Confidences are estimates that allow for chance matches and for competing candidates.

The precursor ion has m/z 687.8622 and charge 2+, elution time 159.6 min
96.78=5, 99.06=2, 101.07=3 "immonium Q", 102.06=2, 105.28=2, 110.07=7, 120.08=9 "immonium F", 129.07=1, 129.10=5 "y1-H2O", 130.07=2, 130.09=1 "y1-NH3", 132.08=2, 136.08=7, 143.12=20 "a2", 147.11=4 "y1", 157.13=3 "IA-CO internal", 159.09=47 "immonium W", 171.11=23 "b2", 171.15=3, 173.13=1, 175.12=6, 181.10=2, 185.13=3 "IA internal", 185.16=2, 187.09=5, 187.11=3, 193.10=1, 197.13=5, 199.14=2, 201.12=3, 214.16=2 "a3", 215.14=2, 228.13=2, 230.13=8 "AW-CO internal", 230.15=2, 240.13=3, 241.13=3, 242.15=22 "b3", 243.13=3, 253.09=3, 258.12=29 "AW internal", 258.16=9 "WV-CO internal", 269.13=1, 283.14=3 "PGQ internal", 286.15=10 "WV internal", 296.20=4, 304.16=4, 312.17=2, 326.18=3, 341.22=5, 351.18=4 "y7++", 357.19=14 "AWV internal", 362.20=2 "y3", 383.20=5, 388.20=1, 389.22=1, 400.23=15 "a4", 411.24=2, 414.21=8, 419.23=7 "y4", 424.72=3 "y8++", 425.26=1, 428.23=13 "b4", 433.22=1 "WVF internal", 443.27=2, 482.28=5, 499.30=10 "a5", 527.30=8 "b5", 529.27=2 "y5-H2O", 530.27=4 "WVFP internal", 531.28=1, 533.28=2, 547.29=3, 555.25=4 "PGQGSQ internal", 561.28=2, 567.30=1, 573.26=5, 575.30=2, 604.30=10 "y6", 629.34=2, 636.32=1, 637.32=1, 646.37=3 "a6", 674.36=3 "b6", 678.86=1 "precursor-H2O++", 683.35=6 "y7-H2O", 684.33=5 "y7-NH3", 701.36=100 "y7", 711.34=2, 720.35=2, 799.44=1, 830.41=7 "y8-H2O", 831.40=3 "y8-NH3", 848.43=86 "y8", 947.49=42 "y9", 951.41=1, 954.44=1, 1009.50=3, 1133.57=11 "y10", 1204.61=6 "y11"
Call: GIAWVFPGQGSQK - high
Elemental formula: C64H95N17O17 | Theoretical neutral mass: 1373.7092 Da | Precursor error: +0.5 ppm | Bonds covered: 9 of 12

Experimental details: Protease for the digest: trypsin. Instrument used: Q Exactive. Fragmentation used: HCD.